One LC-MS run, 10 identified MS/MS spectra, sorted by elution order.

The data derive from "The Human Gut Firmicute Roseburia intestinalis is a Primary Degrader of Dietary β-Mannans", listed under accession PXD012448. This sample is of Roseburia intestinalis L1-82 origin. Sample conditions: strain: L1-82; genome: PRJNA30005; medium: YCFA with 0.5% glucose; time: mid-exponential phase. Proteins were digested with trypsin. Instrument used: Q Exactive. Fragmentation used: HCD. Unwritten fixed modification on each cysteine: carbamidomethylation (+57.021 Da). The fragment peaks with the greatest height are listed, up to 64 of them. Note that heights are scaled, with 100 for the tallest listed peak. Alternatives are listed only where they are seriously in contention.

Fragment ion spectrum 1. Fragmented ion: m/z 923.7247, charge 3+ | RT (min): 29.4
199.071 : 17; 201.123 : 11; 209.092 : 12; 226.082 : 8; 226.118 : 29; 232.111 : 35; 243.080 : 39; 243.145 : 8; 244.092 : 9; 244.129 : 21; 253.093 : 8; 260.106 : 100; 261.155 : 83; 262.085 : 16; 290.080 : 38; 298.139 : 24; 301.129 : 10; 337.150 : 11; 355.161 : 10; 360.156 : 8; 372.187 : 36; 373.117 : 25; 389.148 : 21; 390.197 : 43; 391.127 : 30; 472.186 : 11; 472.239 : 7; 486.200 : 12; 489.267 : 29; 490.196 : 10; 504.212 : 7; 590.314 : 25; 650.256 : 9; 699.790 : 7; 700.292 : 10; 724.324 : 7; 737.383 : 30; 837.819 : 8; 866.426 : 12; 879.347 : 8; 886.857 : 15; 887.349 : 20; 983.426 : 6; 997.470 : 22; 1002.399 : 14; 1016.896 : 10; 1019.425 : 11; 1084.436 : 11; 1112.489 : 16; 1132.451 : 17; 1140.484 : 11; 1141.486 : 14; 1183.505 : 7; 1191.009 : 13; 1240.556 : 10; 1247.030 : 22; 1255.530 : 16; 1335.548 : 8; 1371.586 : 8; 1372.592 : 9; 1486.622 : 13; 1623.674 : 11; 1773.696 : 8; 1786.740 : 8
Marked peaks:
b2: 260.11
y2: 261.16
y3: 390.20
internal CE: 290.08
y3-H2O: 372.19
a2: 232.11
y6: 737.38
internal CET: 391.13
y4: 489.27
y5: 590.31
internal CET-H2O: 373.12
y20-NH3++: 1247.03
y8: 997.47
y2-NH3: 244.13
b3: 389.15
internal CE-CO: 262.09
y9: 1112.49
y20++: 1255.53
b14++: 886.86
y12: 1486.62
y19++: 1191.01
y7: 866.43
internal TV: 201.12
y13: 1623.67
y18++: 1140.48
y16++: 1019.43
b4-H2O: 472.19
b4: 490.20
y10: 1240.56
b11++ 13C: 700.29
b16++: 1016.90
internal HY: 301.13
y11 13C: 1372.59
internal EN: 244.09
y14: 1786.74
y11: 1371.59
y21++: 1335.55
internal HD: 253.09
internal EN-H2O: 226.08
y2-H2O: 243.15
internal CETL: 504.21
b11++: 699.79
y4-NH3: 472.24
b8: 983.43
Proposed peptide: VCETLENHYHDMQDMEFTVENK
Estimated confidence: almost certain, 99%
Runners-up: none

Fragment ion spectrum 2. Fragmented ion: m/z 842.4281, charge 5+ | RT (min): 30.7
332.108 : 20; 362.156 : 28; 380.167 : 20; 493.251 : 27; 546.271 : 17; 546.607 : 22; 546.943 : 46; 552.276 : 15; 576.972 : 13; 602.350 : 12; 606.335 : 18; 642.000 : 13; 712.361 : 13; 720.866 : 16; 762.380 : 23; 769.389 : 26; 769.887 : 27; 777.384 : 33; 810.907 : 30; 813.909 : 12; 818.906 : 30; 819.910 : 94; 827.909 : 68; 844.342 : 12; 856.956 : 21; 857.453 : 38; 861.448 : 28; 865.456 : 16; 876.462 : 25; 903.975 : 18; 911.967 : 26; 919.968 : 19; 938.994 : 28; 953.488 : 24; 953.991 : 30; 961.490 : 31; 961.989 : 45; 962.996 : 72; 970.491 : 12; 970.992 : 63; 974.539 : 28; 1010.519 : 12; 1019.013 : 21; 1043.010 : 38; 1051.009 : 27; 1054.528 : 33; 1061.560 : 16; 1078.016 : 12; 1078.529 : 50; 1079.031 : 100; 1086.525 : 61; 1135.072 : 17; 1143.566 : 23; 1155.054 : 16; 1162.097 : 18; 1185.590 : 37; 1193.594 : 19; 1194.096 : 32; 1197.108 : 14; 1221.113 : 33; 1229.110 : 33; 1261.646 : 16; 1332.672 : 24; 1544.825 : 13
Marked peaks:
y19++ 13C: 1079.03
y17++: 963.00
b15++: 827.91
y19++: 1078.53
b18-H2O++ 13C: 961.99
y18++: 1043.01
y15++ 13C: 857.45
y21++: 1185.59
b14++: 777.38
y22++: 1221.11
b18-H2O++: 961.49
y17-H2O++: 953.99
b15-H2O++: 818.91
b3-H2O: 362.16
b4: 493.25
y15++: 856.96
b3: 380.17
b17++: 919.97
b5: 606.34
y20++: 1135.07
b15+++: 552.28
b18++: 970.49
b8: 1010.52
Proposed peptide: HNQLLM[Oxidation]TRPAFGGNTIATIACPDNRPQMATVRPGVMQK
Estimated confidence: highly likely, 90%
Runners-up: none

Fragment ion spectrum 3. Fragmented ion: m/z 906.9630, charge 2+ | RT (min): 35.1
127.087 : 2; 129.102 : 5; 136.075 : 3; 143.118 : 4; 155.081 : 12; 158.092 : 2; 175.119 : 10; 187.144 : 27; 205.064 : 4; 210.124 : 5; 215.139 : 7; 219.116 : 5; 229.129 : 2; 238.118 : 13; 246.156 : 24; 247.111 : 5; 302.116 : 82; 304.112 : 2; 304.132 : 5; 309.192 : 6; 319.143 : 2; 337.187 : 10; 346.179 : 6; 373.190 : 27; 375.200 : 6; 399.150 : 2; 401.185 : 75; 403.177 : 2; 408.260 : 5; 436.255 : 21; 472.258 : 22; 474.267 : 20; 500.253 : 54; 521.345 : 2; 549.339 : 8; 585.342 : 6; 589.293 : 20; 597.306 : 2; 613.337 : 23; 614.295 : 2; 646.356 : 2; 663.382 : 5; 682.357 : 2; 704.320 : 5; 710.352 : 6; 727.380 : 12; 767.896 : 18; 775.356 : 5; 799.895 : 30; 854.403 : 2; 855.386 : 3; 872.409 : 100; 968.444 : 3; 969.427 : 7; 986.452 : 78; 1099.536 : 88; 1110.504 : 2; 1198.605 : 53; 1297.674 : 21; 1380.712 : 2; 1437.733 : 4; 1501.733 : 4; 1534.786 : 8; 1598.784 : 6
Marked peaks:
y8: 872.41
y10: 1099.54
internal PGM[Oxidation]: 302.12
y9: 986.45
internal PGM[Oxidation]V: 401.19
internal PGM[Oxidation]VV: 500.25
y11: 1198.61
y15++: 799.90
a2: 187.14
y2: 246.16
internal PGM[Oxidation]VVI: 613.34
y12: 1297.67
y5: 589.29
y4: 474.27
y15-CH4SO++: 767.90
internal PG: 155.08
y1: 175.12
y15-CH4SO: 1534.79
b2: 215.14
y9-NH3: 969.43
y15: 1598.78
internal M[Oxidation]VV: 346.18
y3: 375.20
y6: 704.32
internal M[Oxidation]V-CO: 219.12
internal M[Oxidation]V: 247.11
y7: 775.36
internal GM[Oxidation]V: 304.13
y14-CH4SO: 1437.73
internal GM[Oxidation]: 205.06
y14: 1501.73
y8-NH3: 855.39
y9-H2O: 968.44
internal PADD: 399.15
b6-H2O: 597.31
y1-NH3: 158.09
y2-NH3: 229.13
internal PG-CO: 127.09
y13-CH4SO: 1380.71
y8-H2O: 854.40
Proposed peptide: TIPGM[Oxidation]VVINPADDVEAR
Estimated confidence: almost certain, 99%
Runners-up: none

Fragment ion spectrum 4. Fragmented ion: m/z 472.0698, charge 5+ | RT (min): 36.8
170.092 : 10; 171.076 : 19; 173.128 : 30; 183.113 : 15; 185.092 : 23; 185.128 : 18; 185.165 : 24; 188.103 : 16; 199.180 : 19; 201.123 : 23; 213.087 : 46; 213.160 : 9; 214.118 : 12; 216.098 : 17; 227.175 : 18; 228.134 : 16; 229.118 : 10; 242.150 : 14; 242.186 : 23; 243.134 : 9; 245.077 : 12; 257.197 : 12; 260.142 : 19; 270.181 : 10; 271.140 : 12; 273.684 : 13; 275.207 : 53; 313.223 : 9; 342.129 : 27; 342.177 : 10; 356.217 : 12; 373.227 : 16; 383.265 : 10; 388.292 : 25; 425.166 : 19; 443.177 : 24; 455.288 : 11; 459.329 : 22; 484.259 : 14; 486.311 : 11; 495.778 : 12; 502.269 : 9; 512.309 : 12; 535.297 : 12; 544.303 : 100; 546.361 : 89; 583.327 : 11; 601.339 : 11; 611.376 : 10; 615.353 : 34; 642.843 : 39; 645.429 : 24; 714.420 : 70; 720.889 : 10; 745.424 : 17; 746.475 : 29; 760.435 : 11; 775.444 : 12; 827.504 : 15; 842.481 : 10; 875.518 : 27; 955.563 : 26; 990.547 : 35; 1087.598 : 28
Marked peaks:
y10++: 544.30
y5: 546.36
b6: 714.42
y2: 275.21
internal PD: 213.09
y12-H2O++: 642.84
y9: 990.55
b5: 615.35
internal TV-CO: 173.13
y7: 746.48
y10: 1087.60
y8: 875.52
internal PDE: 342.13
b9: 955.56
y3: 388.29
internal TPDE: 443.18
y6: 645.43
internal VI-CO: 185.17
internal TV: 201.12
internal PD-CO: 185.09
internal KL: 242.19
y4: 459.33
internal LI-CO: 199.18
b2: 260.14
internal IA: 185.13
internal LI: 227.18
internal NT: 216.10
internal AGV: 228.13
b3: 373.23
internal NT-CO: 188.10
b7: 827.50
internal TV-H2O: 183.11
internal IAG: 242.15
y5++: 273.68
internal DE: 245.08
internal LIE: 356.22
y2-H2O: 257.20
y9++: 495.78
y10-H2O++: 535.30
internal VN: 214.12
internal GVN: 271.14
internal LIEV: 455.29
b4: 486.31
y14-H2O++: 720.89
internal AGVN: 342.18
internal EV: 229.12
internal VI: 213.16
internal IE: 243.13
internal AIK: 313.22
Proposed peptide: MKLIEVIAGVNTPDETVSAIKK
Estimated confidence: almost certain, 99%
Runners-up: none

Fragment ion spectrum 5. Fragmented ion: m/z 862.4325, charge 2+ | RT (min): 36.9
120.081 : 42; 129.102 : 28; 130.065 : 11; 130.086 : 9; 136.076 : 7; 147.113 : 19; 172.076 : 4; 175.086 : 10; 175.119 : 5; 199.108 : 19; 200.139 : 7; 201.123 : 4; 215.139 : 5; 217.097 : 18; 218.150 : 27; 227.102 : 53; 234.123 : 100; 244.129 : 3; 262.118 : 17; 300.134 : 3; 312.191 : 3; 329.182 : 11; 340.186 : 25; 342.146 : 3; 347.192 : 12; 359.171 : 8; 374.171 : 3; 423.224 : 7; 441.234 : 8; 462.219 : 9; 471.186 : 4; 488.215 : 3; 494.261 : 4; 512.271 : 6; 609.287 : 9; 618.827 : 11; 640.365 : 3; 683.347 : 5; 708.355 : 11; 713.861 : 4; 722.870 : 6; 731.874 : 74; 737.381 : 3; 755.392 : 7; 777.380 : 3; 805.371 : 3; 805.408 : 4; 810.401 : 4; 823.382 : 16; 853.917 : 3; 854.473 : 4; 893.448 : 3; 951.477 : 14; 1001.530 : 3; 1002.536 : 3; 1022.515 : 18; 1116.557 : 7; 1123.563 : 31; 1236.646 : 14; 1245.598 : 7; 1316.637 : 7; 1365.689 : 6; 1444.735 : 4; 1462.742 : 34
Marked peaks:
a2: 234.12
y13++: 731.87
internal PE: 227.10
imm. F: 120.08
y13: 1462.74
y10: 1123.56
y1-H2O: 129.10
y2: 218.15
internal PEL: 340.19
y1: 147.11
internal PE-CO: 199.11
y9: 1022.52
b2: 262.12
y7: 823.38
y11: 1236.65
y8: 951.48
y3: 347.19
y11++: 618.83
y3-H2O: 329.18
y6: 708.36
y4: 462.22
y5: 609.29
y1-NH3: 130.09
b3: 359.17
internal PELT: 441.23
y2-H2O: 200.14
y12: 1365.69
y13-H2O++: 722.87
internal PELTA: 512.27
y12++: 683.35
internal LT: 215.14
y14++: 805.41
b4-NH3: 471.19
y2-NH3: 201.12
y13-H2O: 1444.74
internal FPE: 374.17
b4: 488.22
internal KD: 244.13
internal PELTAK: 640.37
precursor-NH3++: 853.92
y7-H2O: 805.37
b3-NH3: 342.15
Proposed peptide: NFPELTAKDVFDEAK
Estimated confidence: almost certain, 99%
Runners-up: none

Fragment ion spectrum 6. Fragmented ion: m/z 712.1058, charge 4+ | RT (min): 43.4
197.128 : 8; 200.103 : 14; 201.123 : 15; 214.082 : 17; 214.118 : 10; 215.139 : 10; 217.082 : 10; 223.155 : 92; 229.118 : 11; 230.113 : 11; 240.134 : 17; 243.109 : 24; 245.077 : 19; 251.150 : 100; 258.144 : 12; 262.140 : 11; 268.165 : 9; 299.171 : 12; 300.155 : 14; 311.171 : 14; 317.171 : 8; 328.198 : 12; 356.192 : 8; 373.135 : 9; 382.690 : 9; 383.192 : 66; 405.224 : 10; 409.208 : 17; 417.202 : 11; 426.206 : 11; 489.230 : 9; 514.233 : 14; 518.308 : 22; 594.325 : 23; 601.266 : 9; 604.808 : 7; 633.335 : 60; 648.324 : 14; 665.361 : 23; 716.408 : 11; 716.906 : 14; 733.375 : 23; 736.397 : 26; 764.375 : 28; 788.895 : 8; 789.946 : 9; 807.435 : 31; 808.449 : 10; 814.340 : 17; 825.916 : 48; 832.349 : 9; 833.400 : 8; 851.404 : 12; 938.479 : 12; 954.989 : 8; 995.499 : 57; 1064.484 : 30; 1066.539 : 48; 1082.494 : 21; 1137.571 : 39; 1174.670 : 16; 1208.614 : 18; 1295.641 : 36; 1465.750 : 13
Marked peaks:
b2: 251.15
a2: 223.16
internal PGID: 383.19
b6: 633.34
y10: 995.50
y18++: 825.92
y11: 1066.54
y12: 1137.57
y14: 1295.64
y8: 807.44
b11-H2O: 1064.48
b7: 764.38
y7: 736.40
internal GQG: 243.11
y6: 665.36
y16++: 733.38
y5: 594.33
b5: 518.31
b11: 1082.49
y13: 1208.61
internal GSL-H2O: 240.13
y3: 409.21
internal SL: 201.12
internal AAG: 200.10
y14++: 648.32
internal PGIDM: 514.23
y16: 1465.75
internal LGQ: 299.17
internal GSL: 258.14
b8: 851.40
internal AAGK: 328.20
y9: 938.48
internal SAA: 230.11
y2: 262.14
internal ID: 229.12
b8-H2O++: 417.20
b8++: 426.21
b4: 405.22
internal AAA: 214.12
internal PGIDMS: 601.27
internal IPG: 268.17
b7++: 382.69
b10-H2O++: 489.23
b6++: 317.17
y17-NH3++: 788.90
y27+++: 833.40
internal LGQG: 356.19
y13++: 604.81
Proposed peptide: HIPGIDMSSGSLGQGLSAAAGMAAAGKFDK
Estimated confidence: almost certain, 99%
Runners-up: none

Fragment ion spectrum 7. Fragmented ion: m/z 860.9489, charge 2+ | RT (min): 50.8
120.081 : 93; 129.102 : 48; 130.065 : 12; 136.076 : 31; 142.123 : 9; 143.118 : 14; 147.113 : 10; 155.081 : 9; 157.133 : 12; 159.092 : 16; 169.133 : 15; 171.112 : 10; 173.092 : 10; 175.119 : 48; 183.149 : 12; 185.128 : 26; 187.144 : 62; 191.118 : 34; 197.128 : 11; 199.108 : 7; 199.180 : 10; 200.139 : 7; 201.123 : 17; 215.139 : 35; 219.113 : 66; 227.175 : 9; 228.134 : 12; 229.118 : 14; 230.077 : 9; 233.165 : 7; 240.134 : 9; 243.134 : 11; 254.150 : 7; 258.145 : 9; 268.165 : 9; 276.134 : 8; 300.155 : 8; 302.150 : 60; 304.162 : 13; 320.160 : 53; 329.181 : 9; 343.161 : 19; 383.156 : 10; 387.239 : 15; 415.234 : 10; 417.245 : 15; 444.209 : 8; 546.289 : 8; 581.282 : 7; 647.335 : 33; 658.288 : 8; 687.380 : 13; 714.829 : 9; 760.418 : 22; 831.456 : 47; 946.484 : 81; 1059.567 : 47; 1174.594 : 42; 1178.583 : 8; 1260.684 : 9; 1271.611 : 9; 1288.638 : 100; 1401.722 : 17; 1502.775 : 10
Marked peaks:
y11: 1288.64
imm. F: 120.08
y8: 946.48
b2: 219.11
internal TI-CO: 187.14
b3-H2O: 302.15
b3: 320.16
y1: 175.12
y7: 831.46
y9: 1059.57
y10: 1174.59
internal TI: 215.14
a2: 191.12
y5: 647.34
internal AI: 185.13
y6: 760.42
internal IND: 343.16
y12: 1401.72
internal DI-CO: 201.12
y3: 417.25
internal DI: 229.12
y2: 304.16
internal AI-CO: 157.13
internal IN: 228.13
internal EL: 243.13
internal TI-H2O: 197.13
b4-H2O: 415.23
y13: 1502.78
internal AT: 173.09
internal ND: 230.08
y11-NH3: 1271.61
internal AT-H2O: 155.08
internal TIN: 329.18
internal IDA: 300.16
internal TIND: 444.21
y4: 546.29
internal IN-CO: 200.14
Proposed peptide: FATINDIDAITELER
Estimated confidence: almost certain, 99%
Runners-up: none

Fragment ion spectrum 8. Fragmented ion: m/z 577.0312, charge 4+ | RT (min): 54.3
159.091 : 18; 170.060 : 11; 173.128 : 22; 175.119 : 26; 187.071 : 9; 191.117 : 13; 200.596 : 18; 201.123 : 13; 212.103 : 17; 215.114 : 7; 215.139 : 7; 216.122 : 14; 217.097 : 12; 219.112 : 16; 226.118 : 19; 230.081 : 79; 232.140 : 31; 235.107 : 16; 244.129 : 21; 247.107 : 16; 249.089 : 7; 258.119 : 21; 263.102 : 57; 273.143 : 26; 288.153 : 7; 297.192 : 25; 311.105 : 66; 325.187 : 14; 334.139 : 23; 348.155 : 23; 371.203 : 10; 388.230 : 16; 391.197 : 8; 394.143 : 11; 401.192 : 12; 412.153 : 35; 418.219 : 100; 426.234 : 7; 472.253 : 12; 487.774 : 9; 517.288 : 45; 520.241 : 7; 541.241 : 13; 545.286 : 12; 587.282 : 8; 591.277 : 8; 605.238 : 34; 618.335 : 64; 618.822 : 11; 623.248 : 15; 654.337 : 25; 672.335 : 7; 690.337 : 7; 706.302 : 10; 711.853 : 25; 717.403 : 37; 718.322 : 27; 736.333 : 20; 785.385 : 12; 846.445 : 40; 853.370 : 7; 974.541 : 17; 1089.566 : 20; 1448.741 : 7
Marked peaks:
y3: 418.22
b2: 311.11
y5: 618.34
internal FD: 263.10
y4: 517.29
y7: 846.45
y6: 717.40
b3: 412.15
b6-H2O: 605.24
y2: 232.14
b7-H2O: 718.32
y1: 175.12
y11++: 654.34
y12++: 711.85
internal FDA: 334.14
b3-CH4SO: 348.16
internal VT-CO: 173.13
internal DK: 244.13
b7: 736.33
y9: 1089.57
imm. W: 159.09
y8: 974.54
internal PGG: 212.10
internal AF: 219.11
internal FD-CO: 235.11
b2-CH4SO: 247.11
b6: 623.25
internal PGGI: 325.19
internal AF-CO: 191.12
internal VT: 201.12
y13++: 785.39
y3-NH3: 401.19
internal PGGIF: 472.25
y9++: 545.29
y10++: 618.82
b3-H2O: 394.14
internal DA: 187.07
y8++: 487.77
internal FDK: 391.20
internal PGGIFD: 587.28
internal M[Oxidation]T: 249.09
b7-CH4SO: 672.34
y2-NH3: 215.11
internal FDKE: 520.24
Proposed peptide: YM[Oxidation]TPGGIFDAFDKEVTVWGR
Estimated confidence: almost certain, 99%
Runners-up: none

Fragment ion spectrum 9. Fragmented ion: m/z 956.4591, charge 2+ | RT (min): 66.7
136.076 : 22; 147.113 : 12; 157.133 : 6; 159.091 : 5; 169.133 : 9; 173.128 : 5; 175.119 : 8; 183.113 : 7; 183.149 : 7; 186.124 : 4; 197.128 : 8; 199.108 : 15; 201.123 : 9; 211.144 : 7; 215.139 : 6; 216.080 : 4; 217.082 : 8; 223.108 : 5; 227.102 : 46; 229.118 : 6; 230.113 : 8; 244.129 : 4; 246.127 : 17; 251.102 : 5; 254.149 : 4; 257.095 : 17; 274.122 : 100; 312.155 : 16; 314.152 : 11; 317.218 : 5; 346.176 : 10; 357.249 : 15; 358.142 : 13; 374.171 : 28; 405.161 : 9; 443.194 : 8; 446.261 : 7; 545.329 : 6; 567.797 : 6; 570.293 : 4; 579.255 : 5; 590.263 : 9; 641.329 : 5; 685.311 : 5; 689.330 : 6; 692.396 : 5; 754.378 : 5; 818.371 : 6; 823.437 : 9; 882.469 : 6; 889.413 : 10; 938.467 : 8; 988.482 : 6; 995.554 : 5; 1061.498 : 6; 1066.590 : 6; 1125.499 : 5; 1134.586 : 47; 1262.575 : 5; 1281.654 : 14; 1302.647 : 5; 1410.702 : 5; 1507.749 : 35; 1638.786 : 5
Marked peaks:
b2: 274.12
y10: 1134.59
internal PE: 227.10
y13: 1507.75
internal PEF: 374.17
a2: 246.13
internal PVD: 312.16
internal PE-CO: 199.11
y11: 1281.65
internal MPE: 358.14
y1: 147.11
internal PVDMF: 590.26
y7: 823.44
b3: 405.16
internal PV-CO: 169.13
internal VE-CO: 201.12
y8: 938.47
internal PV: 197.13
internal PVDM: 443.19
y4: 446.26
y5: 545.33
y10++: 567.80
internal PVDMFV: 689.33
internal VE: 229.12
y11++: 641.33
y6: 692.40
y3: 317.22
y12: 1410.70
y14: 1638.79
y13++: 754.38
internal PEFPV: 570.29
Proposed peptide: LCMPEFPVDMFVEAVK
Estimated confidence: almost certain, 99%
Runners-up: none

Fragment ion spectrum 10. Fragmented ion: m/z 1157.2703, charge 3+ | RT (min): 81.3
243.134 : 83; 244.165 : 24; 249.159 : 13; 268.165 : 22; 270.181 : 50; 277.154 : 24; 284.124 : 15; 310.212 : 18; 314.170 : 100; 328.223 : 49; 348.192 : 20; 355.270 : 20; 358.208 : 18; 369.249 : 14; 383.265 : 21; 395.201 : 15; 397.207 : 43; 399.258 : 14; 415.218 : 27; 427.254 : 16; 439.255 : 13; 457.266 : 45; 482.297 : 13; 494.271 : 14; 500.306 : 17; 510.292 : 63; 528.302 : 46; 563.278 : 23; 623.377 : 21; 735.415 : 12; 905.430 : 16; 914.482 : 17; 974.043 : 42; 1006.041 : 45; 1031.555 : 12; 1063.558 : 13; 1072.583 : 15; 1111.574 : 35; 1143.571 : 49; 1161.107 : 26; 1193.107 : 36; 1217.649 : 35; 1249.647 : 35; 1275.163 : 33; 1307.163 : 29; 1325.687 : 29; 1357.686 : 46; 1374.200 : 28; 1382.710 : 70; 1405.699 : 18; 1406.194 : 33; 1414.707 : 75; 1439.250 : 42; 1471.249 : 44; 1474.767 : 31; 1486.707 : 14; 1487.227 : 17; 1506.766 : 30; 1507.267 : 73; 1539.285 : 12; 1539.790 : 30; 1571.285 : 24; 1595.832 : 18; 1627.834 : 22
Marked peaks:
internal LEA: 314.17
internal LE: 243.13
y24++: 1414.71
y26++ 13C: 1507.27
y24-CH4SO++: 1382.71
b5-H2O: 510.29
y19++: 1143.57
b3: 328.22
b5: 528.30
y23++: 1357.69
b4: 457.27
y17++: 1006.04
y25++: 1471.25
y17-CH4SO++: 974.04
y25-CH4SO++: 1439.25
y20++: 1193.11
y21-CH4SO++: 1217.65
y19-CH4SO++: 1111.57
y21++: 1249.65
y22-CH4SO++: 1275.16
y24-NH3++: 1406.19
y26-CH4SO++: 1474.77
y26++: 1506.77
y27-CH4SO++ 13C: 1539.79
y22++: 1307.16
b12-H2O: 1325.69
y20-CH4SO++: 1161.11
y27++: 1571.29
y28++: 1627.83
b6-H2O: 623.38
b3-H2O: 310.21
y28-CH4SO++: 1595.83
y24-H2O++: 1405.70
a5: 500.31
internal ILEA: 427.25
y3: 395.20
y4: 494.27
b4-H2O: 439.26
y18++: 1063.56
y18-CH4SO++: 1031.56
y6: 735.42
y27-CH4SO++: 1539.29
Proposed peptide: TILEALNTDLVCDAINTAM[Oxidation]RELFLQIVYGR selected as M+1
Estimated confidence: highly likely, 90%
Runners-up: none